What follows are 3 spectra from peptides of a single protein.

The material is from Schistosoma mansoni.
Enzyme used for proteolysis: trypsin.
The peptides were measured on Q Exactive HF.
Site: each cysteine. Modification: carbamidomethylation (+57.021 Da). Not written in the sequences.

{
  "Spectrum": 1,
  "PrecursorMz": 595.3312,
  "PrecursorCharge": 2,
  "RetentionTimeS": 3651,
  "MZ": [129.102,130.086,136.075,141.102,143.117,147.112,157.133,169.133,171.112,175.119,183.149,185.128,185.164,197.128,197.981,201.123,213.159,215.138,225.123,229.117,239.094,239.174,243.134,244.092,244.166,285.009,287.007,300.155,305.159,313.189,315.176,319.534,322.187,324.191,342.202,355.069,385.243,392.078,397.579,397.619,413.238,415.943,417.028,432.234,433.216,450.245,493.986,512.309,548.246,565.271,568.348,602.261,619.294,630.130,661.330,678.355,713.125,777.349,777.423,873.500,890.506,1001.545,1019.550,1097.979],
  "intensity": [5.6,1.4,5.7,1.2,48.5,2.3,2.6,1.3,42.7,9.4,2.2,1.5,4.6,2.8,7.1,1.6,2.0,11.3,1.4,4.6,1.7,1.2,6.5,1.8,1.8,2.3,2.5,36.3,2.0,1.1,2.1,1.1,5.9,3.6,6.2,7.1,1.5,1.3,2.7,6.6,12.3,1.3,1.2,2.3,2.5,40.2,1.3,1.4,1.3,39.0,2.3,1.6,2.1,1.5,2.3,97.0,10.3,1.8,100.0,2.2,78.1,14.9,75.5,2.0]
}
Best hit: AVELVLDQFR (confident)
Matched peaks: 777.423 -> y6+, 678.355 -> y5+, 890.506 -> y7+, 1019.550 -> y8+, 143.117 -> a2+, 171.112 -> b2+, 450.245 -> y3+, 565.271 -> y4+, 300.155 -> b3+, 1001.545 -> y8-H2O+, 413.238 -> b4+, 215.138 -> int. EL-CO, 175.119 -> y1+, 243.134 -> int. EL, 342.202 -> int. VEL, 322.187 -> y2+, 229.117 -> int. VE, 185.164 -> int. LV-CO, 324.191 -> int. VEL-H2O, 433.216 -> y3-NH3+, 661.330 -> y5-NH3+, 432.234 -> y3-H2O+, 213.159 -> int. LV, 305.159 -> y2-NH3+, 244.092 -> int. DQ, 201.123 -> int. VE-CO, 385.243 -> a4+, 512.309 -> b5+, 225.123 -> int. EL-H2O, 548.246 -> y4-NH3+

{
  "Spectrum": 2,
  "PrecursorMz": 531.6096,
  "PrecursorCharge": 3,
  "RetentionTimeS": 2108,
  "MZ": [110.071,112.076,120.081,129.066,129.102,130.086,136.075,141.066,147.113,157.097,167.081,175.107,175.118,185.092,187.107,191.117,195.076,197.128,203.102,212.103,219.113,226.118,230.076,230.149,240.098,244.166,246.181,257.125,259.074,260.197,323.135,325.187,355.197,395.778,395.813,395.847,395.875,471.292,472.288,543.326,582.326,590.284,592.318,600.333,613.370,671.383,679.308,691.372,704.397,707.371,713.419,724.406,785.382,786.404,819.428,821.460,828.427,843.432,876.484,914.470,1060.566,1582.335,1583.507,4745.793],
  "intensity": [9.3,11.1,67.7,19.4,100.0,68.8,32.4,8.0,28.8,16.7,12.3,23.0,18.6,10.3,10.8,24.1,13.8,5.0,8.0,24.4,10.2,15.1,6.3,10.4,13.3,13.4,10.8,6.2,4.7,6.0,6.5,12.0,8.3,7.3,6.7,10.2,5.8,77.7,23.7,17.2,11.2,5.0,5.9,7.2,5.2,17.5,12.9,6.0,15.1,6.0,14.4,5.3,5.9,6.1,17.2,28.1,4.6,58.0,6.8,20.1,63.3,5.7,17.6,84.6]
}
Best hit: TTSDKPSYLEPNIK (confident)
Matched peaks: 129.102 -> y1-H2O+, 471.292 -> y4+, 130.086 -> y1-NH3+, 1060.566 -> y9+, 136.075 -> immonium Y, 147.113 -> y1+, 175.107 -> a2+, 713.419 -> y6+, 325.187 -> int. PNI, 582.326 -> y5-H2O+, 185.092 -> b2-H2O+, 203.102 -> b2+, 600.333 -> y5+, 876.484 -> y7+, 260.197 -> y2+, 590.284 -> int. PSYLE
Further peaks fit a co-eluting peptide: FAGDQAPSLR, charge 2, m/z 531.27; its peaks: 175.118 -> y1+, 219.113 -> b2+, 472.288 -> y4+, 543.326 -> y5+, 671.383 -> y6+, 786.404 -> y7+, 843.432 -> y8+, 914.470 -> y9+

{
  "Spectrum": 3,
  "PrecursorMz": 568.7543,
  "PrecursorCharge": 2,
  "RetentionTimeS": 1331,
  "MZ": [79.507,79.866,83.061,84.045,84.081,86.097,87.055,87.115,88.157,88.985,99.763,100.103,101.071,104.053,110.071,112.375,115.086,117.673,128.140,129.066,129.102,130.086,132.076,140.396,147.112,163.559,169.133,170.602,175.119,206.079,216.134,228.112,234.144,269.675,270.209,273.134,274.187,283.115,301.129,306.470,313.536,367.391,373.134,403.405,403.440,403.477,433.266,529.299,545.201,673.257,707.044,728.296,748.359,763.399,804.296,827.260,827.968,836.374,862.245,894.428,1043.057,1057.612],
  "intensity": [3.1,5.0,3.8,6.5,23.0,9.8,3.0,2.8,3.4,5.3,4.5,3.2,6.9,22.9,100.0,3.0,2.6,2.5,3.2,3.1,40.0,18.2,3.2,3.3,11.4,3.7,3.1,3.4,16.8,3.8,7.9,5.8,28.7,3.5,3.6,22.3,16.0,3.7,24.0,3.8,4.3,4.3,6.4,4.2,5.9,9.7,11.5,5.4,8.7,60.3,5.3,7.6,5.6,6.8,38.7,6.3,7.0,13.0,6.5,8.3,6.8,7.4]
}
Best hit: HYDEQMVSK (confident)
Matched peaks: 110.071 -> immonium H, 673.257 -> b5+, 129.102 -> y1-H2O+, 804.296 -> b6+, 234.144 -> y2+, 301.129 -> b2+, 84.081 -> immonium K-NH3, 104.053 -> immonium M, 273.134 -> a2+, 130.086 -> y1-NH3+, 836.374 -> y7+, 147.112 -> y1+, 545.201 -> b4+, 216.134 -> y2-H2O+, 101.071 -> immonium Q, 84.045 -> immonium E-H2O, 373.134 -> int. DEQ, 283.115 -> b2-H2O+

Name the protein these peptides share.
Ubiquitin associated protein 2 (A0A5K4F6F3).

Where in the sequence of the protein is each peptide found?
AVELVLDQFR (86-95), HYDEQMVSK (438-446), TTSDKPSYLEPNIK (466-479).

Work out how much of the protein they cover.
Residue count: 33 covered of 905 total (4%).